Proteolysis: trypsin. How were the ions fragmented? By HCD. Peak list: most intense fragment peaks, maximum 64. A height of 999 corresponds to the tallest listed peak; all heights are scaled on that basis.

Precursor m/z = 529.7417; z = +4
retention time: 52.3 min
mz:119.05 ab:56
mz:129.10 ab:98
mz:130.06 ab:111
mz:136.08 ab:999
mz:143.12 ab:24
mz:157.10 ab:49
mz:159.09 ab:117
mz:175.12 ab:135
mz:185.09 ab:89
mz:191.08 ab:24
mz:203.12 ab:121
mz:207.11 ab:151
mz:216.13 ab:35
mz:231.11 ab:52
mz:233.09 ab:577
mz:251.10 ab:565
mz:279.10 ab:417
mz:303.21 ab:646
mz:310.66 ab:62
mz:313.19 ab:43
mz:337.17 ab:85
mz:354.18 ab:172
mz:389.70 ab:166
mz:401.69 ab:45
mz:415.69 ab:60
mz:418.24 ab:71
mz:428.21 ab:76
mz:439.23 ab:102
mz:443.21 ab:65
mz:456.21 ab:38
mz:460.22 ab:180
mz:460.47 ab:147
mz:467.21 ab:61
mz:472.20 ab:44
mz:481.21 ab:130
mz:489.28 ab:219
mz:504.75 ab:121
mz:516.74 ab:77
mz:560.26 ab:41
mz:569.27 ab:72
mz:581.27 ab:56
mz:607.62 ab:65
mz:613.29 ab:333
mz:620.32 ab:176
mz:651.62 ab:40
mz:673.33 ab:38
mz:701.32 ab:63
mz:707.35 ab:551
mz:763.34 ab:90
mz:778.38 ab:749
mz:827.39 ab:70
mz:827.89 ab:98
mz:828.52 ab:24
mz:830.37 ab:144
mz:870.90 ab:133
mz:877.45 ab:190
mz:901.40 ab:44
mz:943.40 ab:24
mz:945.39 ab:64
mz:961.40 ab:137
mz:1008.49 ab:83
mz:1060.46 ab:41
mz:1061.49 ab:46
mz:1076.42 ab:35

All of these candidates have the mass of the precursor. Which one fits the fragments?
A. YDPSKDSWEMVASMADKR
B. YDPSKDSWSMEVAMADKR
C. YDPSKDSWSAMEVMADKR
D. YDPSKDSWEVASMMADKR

Candidate A. b and y ion matches: 21 for A, 13 for B, 13 for C and 15 for D.

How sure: 99%
Peak annotations: 136.08 imm Y, 157.10 internal PS-28, 159.09 imm W, 175.12 y1, 185.09 internal PS, 203.12 internal MV-28, 216.13 internal SK, 231.11 internal MV, 251.10 a2, 279.10 b2, 303.21 y2, 310.66 y5^2, 313.19 internal PSK, 354.18 y6^2, 389.70 y7^2, 418.24 y3, 428.21 internal DPSK, 439.23 y8^2, 460.22 y16^4, 460.47 y16^4 iso1, 481.21 b8-18^2, 489.28 y4, 504.75 y9^2, 560.26 y10-18^2, 569.27 y10^2, 613.29 y16^3, 620.32 y5, 651.62 y17^3, 707.35 y6, 763.34 y13^2, 778.38 y7, 827.39 y14^2, 827.89 y14^2 iso1, 870.90 y15^2, 877.45 y8, 961.40 b8-18, 1008.49 y9